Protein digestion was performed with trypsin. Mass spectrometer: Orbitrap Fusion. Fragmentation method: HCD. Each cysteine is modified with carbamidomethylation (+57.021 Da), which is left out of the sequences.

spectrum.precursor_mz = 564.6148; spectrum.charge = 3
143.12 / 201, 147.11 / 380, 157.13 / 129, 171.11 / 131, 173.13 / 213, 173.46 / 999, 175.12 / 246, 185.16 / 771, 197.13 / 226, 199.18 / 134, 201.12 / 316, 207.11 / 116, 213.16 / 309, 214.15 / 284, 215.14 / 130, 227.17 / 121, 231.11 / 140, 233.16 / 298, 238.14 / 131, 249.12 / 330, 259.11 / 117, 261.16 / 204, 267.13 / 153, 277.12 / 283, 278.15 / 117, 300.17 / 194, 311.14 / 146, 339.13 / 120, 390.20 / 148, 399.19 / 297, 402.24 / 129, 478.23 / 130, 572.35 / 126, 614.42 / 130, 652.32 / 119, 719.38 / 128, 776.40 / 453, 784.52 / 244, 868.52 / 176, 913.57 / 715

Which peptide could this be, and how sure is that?
EFIPSVDQGLQEAMK (99%)

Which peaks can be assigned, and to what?
ion	m/z
y1	147.11
y2	278.15
y4	478.23
y6	719.38
y7	776.40
b2	277.12
b3	390.20
b2-H2O	259.11
a2	249.12
internal PSVD	399.19

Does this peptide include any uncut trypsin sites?
No, none.

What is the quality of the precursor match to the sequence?
The theoretical m/z is 564.6152, which gives an error of -0.6 ppm.

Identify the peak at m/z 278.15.
At m/z 278.15 the ion is y2, which denotes the last 2 residues (MK), charge 1+.

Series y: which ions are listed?
y1, y2, y4, y6 and y7.